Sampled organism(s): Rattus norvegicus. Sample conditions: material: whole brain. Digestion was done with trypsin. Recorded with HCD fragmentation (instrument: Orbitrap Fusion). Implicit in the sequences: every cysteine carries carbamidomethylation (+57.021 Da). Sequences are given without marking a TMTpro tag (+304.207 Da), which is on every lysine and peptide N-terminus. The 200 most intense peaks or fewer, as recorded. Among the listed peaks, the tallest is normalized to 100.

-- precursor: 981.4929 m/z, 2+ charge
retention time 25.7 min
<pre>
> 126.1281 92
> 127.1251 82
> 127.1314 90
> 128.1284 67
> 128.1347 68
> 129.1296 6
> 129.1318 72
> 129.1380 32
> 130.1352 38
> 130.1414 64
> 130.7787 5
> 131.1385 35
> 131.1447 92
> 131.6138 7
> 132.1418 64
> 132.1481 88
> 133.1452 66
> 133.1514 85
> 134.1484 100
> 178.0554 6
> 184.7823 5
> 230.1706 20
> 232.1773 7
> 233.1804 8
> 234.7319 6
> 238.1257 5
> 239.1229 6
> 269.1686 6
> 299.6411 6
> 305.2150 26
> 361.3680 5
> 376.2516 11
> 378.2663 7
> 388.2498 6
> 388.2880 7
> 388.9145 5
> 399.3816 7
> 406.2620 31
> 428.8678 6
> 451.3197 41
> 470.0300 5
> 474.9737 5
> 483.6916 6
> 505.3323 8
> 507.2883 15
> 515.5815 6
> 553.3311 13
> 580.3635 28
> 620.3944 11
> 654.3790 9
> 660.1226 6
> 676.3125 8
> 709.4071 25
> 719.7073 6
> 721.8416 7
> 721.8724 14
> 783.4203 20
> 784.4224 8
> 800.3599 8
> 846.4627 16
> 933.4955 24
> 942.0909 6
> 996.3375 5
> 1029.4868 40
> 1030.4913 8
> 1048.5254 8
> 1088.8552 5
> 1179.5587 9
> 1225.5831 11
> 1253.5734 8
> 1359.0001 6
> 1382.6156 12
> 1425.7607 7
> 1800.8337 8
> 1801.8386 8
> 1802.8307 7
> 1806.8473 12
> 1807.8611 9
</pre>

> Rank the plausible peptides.
- TFTEMDSHEEK, probability 99%

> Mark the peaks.
reporter ion = 134.1484, reporter ion = 126.1281, reporter ion = 131.1447, reporter ion = 127.1314, reporter ion = 132.1481, reporter ion = 133.1514, reporter ion = 127.1251, reporter ion = 129.1318, reporter ion = 128.1347, reporter ion = 128.1284, reporter ion = 133.1452, reporter ion = 130.1414, reporter ion = 132.1418, y1+ = 451.3197, b6+ = 1029.4868, reporter ion = 130.1352, reporter ion = 131.1385, reporter ion = 129.1380, b1+ = 406.2620, y2+ = 580.3635, intact tag = 305.2150, y3+ = 709.4071, y5+ = 933.4955, b4+ = 783.4203, y4+ = 846.4627, b2+ = 553.3311, b9+ = 1382.6156, a8+ = 1225.5831, b3+ = 654.3790, y7+ = 1179.5587, b6+ 13C = 1030.4913, y6+ = 1048.5254, b4+ 13C = 784.4224, b8+ = 1253.5734, a1+ = 378.2663, reporter ion = 129.1296

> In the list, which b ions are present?
b1, b2, b3, b4, b6, b8 and b9.

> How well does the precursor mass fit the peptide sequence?
theoretical_mz=981.4921; error=+0.8 ppm.

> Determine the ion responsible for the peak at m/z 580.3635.
The peak at m/z 580.3635 is y2+: the last 2 residues (EK), charge 1+.

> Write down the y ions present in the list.
y1, y2, y3, y4, y5, y6 and y7.